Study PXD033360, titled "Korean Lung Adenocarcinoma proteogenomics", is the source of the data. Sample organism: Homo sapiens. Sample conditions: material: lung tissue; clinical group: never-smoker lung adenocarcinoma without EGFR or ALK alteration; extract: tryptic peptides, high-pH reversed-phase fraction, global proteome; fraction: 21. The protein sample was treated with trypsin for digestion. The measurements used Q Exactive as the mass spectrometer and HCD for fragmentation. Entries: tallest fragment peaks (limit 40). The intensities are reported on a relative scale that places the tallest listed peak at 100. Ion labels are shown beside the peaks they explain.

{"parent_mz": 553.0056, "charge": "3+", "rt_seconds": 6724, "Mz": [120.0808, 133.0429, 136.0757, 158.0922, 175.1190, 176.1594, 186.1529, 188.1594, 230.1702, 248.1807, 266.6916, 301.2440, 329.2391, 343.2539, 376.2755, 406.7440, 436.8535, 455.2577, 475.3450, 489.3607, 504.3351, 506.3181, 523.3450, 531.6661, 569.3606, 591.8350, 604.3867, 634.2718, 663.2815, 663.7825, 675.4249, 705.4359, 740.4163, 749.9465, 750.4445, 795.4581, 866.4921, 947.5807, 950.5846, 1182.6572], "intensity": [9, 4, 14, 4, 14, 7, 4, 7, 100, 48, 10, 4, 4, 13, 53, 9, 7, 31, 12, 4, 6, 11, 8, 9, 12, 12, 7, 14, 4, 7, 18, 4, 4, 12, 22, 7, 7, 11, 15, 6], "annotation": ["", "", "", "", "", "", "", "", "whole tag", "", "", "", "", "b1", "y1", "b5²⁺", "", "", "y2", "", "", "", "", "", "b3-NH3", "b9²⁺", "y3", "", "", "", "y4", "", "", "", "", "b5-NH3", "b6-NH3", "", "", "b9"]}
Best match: [TMT6plex]-LSRPEAVAEVK[TMT6plex]
P(correct): 0.99
Competing matches: n/a
Modifications: a TMT 6/10/11-plex tag on the N-terminus and a TMT 6/10/11-plex tag on K11
Error: -1.6 ppm
Backbone bonds with an ion: 6 of 10
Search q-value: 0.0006
Protein match: Protrudin (ZFYVE27, Q5T4F4)
Location: 140-150
Neutral mass: 1655.995 Da
Residues whose order the peaks leave open: S2-E5, A6-V7